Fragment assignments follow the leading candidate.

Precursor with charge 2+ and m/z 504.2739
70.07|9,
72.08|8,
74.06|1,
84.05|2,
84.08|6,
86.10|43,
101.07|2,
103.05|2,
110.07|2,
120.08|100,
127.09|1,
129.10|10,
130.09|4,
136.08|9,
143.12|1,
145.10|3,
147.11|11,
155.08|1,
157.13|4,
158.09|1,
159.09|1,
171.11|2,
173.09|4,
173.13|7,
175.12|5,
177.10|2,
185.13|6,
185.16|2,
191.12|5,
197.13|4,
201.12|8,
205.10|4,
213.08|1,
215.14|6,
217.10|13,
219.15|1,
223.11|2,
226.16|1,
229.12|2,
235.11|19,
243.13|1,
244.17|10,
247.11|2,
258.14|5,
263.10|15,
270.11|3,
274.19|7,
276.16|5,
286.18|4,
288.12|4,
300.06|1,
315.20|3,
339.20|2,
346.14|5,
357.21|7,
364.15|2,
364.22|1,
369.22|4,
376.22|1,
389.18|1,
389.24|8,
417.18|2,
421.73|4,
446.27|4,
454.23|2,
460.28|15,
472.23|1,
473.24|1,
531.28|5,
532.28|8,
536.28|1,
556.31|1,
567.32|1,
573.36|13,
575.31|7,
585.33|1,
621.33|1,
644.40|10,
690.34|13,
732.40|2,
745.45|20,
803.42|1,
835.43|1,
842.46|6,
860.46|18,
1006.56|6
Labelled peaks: y1 +K 147.11, y2 +E 276.16, y3 +L 389.24, y4 +A 460.28, y5 +I 573.36, y6 +A 644.40, y7 +T 745.45, y8 +D 860.46, b2 +FD 263.10, b3 +T 364.15, b7 732.40, y1-18 129.10, y1-17 130.09, y2-18 258.14, y7-18^2+ 364.22, y8-18 842.46, y8-18^2+ 421.73, b3-18 346.14, b4-18 417.18, a2 235.11, internal TA-28 145.10, internal TA-18 155.08, internal AI-28 157.13, internal TA 173.09, internal AI 185.13, internal LE-28 215.14, internal LE 243.13, internal DTA-18 270.11, internal TAI 286.18, internal DTA 288.12, internal TAIA 357.21, imm(T) 74.06, imm(E-18) 84.05, imm(K-17) 84.08, imm(L/I) 86.10, imm(F) 120.08
Ranked matches:
1) FDTAIALEK (secure)
Elemental formula: C46H74N10O15 | Calculated monoisotopic mass: 1006.5335 Da | Bond coverage: 8 of 8 | Species: Sordaria macrospora | Stretches of unproven order: none

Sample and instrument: The sample was taken from Sordaria macrospora. Conditions of this sample: material: mycelium; medium: biomalt maize medium (BMM), liquid; time: 3 days growth; extract: anti-TagRFP-T pulldown, in-gel tryptic digest. Proteolysis: trypsin. Measured on Q Exactive HF. Fragment m/z values are singly charged equivalents where a charge could be assigned, and as recorded otherwise.